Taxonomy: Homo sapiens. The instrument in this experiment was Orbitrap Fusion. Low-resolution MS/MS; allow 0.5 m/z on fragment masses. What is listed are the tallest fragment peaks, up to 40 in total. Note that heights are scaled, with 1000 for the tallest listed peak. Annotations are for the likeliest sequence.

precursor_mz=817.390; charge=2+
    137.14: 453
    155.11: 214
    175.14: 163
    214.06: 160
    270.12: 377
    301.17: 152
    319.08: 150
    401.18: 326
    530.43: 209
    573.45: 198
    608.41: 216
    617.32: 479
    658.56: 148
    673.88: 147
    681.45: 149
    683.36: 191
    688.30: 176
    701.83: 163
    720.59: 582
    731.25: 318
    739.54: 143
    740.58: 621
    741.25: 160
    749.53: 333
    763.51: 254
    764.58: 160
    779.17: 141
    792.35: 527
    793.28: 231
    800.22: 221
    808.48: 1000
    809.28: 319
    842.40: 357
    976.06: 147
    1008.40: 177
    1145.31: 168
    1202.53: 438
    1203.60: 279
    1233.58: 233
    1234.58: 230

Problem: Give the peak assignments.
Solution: y1 +K[+8.0142] at 155.11 | y2 +D at 270.12 | y3 +M at 401.18 | y7 at 842.40 | y8 +R[+10.0083] at 1008.40 | y9++ +H at 573.45 | y10 +G at 1202.53 | y11++ +L at 658.56 | y12++ +S at 701.83 | b2 +SS at 175.14 | b4 +GS at 319.08 | b8 at 792.35 | b12 at 1233.58 | b12++ at 617.32 | b14++ +MD at 740.58 | y1-H2O at 137.14 | b3-H2O at 214.06 | b4-H2O at 301.17 | b7-H2O or b12-H2O++ at 608.41 | precursor-H2O++ at 808.48 | b8 isotope at 793.28 | y10 isotope at 1203.60

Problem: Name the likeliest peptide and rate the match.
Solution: SSGSLGHR[+10.0083]PSQEMDK[+8.0142] 99%

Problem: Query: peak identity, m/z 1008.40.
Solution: That's y8 at m/z 1008.40, in other words the last 8 residues (RPSQEMDK), charge 1+.

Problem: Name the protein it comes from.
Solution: Centrosomal protein of 170 kDa (CEP170, Q5SW79), residues 463 to 477.

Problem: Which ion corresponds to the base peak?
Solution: You are looking at precursor-H2O++ at m/z 808.48, which corresponds to the whole peptide after loss of water.